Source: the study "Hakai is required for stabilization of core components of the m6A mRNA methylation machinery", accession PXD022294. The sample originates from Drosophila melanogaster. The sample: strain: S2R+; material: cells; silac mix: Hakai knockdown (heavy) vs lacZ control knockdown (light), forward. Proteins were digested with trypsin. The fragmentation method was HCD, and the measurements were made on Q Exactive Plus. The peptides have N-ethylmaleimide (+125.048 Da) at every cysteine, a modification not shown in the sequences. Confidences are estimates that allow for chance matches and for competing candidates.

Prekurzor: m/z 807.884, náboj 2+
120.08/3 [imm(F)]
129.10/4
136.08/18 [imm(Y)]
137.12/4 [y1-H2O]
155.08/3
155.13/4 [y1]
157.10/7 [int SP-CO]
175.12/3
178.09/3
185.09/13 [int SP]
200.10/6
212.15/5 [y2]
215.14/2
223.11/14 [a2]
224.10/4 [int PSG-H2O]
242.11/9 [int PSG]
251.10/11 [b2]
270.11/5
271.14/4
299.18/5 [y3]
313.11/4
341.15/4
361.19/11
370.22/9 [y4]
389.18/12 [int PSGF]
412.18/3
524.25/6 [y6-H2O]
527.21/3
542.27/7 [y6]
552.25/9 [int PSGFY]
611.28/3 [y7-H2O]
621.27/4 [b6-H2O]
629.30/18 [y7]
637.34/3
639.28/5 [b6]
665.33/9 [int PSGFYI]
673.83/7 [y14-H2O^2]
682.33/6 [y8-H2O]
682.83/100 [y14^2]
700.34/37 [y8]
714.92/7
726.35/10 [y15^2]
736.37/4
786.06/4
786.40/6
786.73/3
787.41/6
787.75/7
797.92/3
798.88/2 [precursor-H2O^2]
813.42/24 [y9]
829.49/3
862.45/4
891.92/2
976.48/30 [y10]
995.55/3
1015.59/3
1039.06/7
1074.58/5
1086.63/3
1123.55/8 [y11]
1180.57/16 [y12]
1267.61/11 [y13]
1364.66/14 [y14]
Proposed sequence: YSPSGFYIASGDASGK[Label:13C(6)15N(2)] (0.99)
Mods: a heavy SILAC label on K16
Molecular formula: C66[13C]6H103N15[15N]2O25
Monoisotopic mass: 1613.7453 Da
Bonds covered: 14 of 15
Measured neutral mass: 1613.753 Da
Residues whose order the peaks leave open: G11-D12